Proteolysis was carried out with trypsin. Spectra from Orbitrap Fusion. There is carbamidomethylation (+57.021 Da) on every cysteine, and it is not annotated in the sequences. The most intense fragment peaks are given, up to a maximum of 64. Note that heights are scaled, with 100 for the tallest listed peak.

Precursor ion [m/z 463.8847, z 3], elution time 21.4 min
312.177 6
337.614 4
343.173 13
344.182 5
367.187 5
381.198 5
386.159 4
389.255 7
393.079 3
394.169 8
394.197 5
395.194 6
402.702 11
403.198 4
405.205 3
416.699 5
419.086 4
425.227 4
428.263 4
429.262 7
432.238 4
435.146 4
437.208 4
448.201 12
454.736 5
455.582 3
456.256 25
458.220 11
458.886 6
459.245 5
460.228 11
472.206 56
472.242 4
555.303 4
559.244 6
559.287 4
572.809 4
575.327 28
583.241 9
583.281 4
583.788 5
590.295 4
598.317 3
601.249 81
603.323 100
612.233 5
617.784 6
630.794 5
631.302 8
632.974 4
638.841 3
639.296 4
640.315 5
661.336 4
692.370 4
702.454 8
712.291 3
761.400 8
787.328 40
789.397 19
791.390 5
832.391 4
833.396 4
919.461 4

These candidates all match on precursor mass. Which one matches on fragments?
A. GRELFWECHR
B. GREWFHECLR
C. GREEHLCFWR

GRELFWECHR, labeled A. Ion matches (b and y): 9 for A, 1 for B and 2 for C.

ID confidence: 99%
Fragment matches: 312.177 (y2), 343.173 (b3), 394.169 (y5^2), 428.263 (a4), 456.256 (b4), 472.206 (y3), 575.327 (a5), 583.241 (y4-H2O), 601.249 (y4), 603.323 (b5), 787.328 (y5), 789.397 (b6)